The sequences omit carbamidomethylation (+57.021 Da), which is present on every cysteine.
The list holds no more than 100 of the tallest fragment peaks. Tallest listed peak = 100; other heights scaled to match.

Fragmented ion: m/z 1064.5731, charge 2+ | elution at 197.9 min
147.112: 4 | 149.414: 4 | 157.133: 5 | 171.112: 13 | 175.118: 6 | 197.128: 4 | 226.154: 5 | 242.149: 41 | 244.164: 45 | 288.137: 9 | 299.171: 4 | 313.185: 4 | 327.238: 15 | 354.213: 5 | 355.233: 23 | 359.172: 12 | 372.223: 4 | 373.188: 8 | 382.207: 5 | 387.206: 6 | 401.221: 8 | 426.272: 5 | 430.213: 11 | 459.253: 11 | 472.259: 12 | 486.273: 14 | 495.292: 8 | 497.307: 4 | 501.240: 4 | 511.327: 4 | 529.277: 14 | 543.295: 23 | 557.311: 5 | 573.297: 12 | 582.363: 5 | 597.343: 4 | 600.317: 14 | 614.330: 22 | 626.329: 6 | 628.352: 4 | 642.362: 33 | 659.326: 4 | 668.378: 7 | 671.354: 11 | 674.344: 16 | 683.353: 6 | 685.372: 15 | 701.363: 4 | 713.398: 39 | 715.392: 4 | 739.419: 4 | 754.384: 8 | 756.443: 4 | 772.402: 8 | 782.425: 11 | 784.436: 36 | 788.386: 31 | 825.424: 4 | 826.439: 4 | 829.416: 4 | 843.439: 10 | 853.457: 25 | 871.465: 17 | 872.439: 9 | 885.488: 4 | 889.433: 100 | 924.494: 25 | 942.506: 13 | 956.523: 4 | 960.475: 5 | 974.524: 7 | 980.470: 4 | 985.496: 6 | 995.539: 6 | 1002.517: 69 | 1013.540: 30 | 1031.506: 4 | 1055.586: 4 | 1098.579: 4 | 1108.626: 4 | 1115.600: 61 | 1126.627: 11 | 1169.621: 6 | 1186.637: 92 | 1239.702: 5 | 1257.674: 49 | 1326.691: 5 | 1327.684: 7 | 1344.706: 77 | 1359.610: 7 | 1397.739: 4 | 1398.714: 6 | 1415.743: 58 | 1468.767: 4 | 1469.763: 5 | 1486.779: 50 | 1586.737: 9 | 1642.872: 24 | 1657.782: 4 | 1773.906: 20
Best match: AVAIMK(fo)AASAALITNTNSQPK
Confidence: 0.90
Could also be: n/a
Formula: C91H158N26O30S
Cleavages seen: 19 of 20
Observed mass: 2127.132 Da
Peak annotations: 147.112: y1; 244.164: y2; 372.223: y3; 459.253: y4; 573.297: y5; 674.344: y6; 788.386: y7; 889.433: y8; 1002.517: y9; 1115.600: y10; 1186.637: y11; 1257.674: y12; 1344.706: y13; 1415.743: y14; 1486.779: y15; 1642.872: y16; 1773.906: y17; 171.112: b2; 242.149: b3; 355.233: b4; 486.273: b5; 642.362: b6; 713.398: b7; 784.436: b8; 871.465: b9; 942.506: b10; 1013.540: b11; 1126.627: b12; 1239.702: b13; 226.154: y2-H2O; 354.213: y3-H2O; 985.496: y9-NH3; 1098.579: y10-NH3; 1169.621: y11-NH3; 1326.691: y13-H2O; 1327.684: y13-NH3; 1397.739: y14-H2O; 1398.714: y14-NH3; 1468.767: y15-H2O; 1469.763: y15-NH3; 853.457: b9-H2O; 924.494: b10-H2O; 995.539: b11-H2O; 826.439: b17-H2O^2+; 327.238: a4; 756.443: a8; 288.137: int MK(fo); 299.171: int K(fo)AA; 359.172: int MK(fo)A; 401.221: int IMK(fo); 430.213: int MK(fo)AA; 472.259: int AIMK(fo)

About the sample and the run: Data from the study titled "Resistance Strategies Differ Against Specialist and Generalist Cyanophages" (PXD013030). Conditions of this sample: organism: Synechococcus; treatment: cyanophage infection. The peptides result from digestion with trypsin. Spectra were recorded on Q Exactive using HCD fragmentation.